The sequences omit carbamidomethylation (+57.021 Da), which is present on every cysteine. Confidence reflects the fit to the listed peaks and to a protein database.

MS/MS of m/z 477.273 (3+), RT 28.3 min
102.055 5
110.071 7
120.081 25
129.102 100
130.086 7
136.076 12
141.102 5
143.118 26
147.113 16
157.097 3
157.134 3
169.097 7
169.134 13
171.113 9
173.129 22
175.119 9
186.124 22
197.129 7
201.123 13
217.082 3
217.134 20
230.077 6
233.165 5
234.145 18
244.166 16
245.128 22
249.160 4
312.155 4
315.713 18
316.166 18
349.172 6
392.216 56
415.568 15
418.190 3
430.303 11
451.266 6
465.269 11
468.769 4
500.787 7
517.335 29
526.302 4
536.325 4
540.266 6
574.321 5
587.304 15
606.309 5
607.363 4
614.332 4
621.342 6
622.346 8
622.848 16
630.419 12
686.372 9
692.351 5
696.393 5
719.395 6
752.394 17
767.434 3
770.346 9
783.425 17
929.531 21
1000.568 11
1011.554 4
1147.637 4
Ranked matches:
1) GKPFAPLLEKN[Deamidated]SK: very strong
Mods: deamidation on N11; Monoisotopic mass: 1428.7977 Da; Share of listed intensity explained: 42%; Bonds covered: 9 of 12; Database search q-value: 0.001; Neutral mass: 1428.797 Da; Order taken from the database: G1-K2, P6-L7, E9-K10
Ions assigned:
129.102	y1-H2O
120.081	imm. F
186.124	b2
929.531	y8
234.145	y2
316.166	PFA internal
147.113	y1
622.848	y11++
415.568	y11+++
1000.568	y9
465.269	y8++
169.097	b2-NH3
130.086	y1-NH3
500.787	y9++
349.172	y3
719.395	y6
574.321	y10++
606.309	y5
102.055	imm. E
696.393	PLLEKN[Deamidated] internal
526.302	PFAPL internal
1147.637	y10
614.332	y11-NH3++

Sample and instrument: Protein cleavage by trypsin. Instrument: Orbitrap Exploris 480 (fragmentation by HCD).